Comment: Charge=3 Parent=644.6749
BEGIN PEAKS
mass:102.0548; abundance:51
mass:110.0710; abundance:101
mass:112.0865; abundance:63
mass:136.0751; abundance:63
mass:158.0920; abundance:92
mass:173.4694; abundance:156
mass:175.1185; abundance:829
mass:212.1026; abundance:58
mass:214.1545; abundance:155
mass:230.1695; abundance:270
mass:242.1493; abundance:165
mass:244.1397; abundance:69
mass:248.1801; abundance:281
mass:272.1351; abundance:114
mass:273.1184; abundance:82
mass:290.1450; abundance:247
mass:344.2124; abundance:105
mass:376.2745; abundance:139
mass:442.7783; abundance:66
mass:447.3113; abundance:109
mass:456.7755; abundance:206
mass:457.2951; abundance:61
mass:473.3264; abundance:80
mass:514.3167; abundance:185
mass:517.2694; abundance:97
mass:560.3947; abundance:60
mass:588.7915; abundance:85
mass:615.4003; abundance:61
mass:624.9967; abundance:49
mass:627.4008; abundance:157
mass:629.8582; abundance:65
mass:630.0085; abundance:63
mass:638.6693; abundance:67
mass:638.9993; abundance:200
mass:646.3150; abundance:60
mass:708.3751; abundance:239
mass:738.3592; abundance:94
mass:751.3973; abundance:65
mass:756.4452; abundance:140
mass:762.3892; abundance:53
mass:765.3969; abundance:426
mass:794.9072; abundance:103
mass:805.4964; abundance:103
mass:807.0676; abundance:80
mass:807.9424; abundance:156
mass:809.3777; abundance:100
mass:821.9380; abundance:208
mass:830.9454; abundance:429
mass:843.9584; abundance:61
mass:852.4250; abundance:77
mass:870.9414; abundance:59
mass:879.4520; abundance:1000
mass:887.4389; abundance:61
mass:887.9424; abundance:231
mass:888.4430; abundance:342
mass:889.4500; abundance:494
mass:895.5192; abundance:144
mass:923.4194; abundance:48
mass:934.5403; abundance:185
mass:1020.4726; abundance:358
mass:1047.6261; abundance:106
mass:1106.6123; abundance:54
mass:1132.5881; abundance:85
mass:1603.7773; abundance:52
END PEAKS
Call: [TMT6plex]-NLGLERPNYENLN[Deamidated]R
Assignment confidence: high, 99%
Next best: none
Mods: a TMT 6/10/11-plex tag on the N-terminus and deamidation on N13; Molecular formula: C80[13C]4H135N24[15N]O27; Calculated monoisotopic mass: 1931.0064 Da; Mass error: -1.8 ppm; Protein match: Tubulin alpha chain (CTHT_0015250, G0S1Y1); Residues: 216-229; Organism: Chaetomium thermophilum; Order taken from the database: none
Explained peaks:
* 879.4520 = b13²⁺
* 175.1185 = y1
* 765.3969 = b11²⁺
* 1020.4726 = y8
* 230.1695 = tag ion
* 290.1450 = y2
* 708.3751 = b10²⁺
* 821.9380 = b12²⁺
* 456.7755 = b6²⁺
* 638.9993 = parent-NH3³⁺
* 514.3167 = b3
* 627.4008 = b4
* 895.5192 = b6-NH3
* 756.4452 = b5
* 272.1351 = y2-H2O
* 344.2124 = b1
* 794.9072 = y13²⁺
* 809.3777 = y6
* 517.2694 = y4
* 738.3592 = y12²⁺
* 158.0920 = y1-NH3
* 588.7915 = y9²⁺
* 273.1184 = y2-NH3
* 638.6693 = parent-H2O³⁺
* 136.0751 = imm Y
* 112.0865 = imm R-NH3
* 457.2951 = b2
* 646.3150 = y5
* 870.9414 = b13-NH3²⁺
* 212.1026 = PN internal
* 1106.6123 = b8-NH3
* 102.0548 = imm E
* 923.4194 = y7

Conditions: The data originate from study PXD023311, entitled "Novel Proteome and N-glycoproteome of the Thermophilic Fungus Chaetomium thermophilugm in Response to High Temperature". Origin (species): Thermochaetoides thermophila. Conditions of this sample: strain: CGMCC 3.17990; material: mycelium; medium: CCM medium; time: 3 days growth; temperature: 30, 50 and 55 °C mixed in one TMT set; fraction: 14. Digest: trypsin. Setup: Q Exactive Plus, HCD.